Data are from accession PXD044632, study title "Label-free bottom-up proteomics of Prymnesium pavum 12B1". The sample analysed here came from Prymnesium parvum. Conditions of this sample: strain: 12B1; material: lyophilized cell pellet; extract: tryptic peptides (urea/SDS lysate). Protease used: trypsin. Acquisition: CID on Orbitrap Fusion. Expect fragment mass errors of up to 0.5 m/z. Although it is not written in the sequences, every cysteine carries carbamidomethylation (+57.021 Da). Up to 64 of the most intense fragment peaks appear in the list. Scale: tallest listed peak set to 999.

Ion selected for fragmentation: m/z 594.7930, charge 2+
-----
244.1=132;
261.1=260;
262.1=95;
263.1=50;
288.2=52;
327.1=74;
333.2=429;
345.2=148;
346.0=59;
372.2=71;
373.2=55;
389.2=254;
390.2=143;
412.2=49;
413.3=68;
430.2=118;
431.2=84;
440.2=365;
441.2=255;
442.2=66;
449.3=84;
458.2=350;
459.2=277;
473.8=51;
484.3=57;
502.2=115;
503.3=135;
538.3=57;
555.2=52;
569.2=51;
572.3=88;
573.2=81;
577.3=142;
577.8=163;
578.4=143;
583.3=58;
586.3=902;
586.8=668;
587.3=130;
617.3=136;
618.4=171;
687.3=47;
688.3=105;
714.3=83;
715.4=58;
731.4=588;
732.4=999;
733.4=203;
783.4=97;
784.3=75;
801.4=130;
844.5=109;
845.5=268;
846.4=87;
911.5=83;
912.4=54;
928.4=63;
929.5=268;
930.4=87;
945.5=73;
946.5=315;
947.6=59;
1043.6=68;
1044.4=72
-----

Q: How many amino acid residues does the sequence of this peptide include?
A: Residues: 11.

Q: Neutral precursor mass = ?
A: 1187.571 Da. Working: subtract the proton mass 1.00728 from the m/z, then multiply by 2.

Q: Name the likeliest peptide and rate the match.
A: GGETINDLQNK (0.99)

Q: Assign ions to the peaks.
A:
244.1  b3
261.1  y2
327.1  b4-H2O
345.2  b4
372.2  y3-NH3
389.2  y3
430.2  a5
440.2  b5-H2O
458.2  b5
484.3  y4-H2O
502.2  y4
555.2  b6-NH3
572.3  b6
586.8  p-NH3 2+
617.3  y5
687.3  b7
714.3  y6-NH3
731.4  y6
783.4  b8-NH3
844.5  y7
911.5  b9-NH3
912.4  b9-NH3 M+1
928.4  b9
945.5  y8

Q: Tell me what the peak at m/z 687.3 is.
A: The ion b7 accounts for m/z 687.3: the first 7 residues (GGETIND), charge 1+.

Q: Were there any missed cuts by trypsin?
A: None present.

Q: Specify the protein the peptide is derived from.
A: WW domain-containing protein (AB1Y20_014088, A0AB34IHF2), residues 48 to 58.

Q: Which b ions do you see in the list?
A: b3, b4, b5, b6, b7 and b9.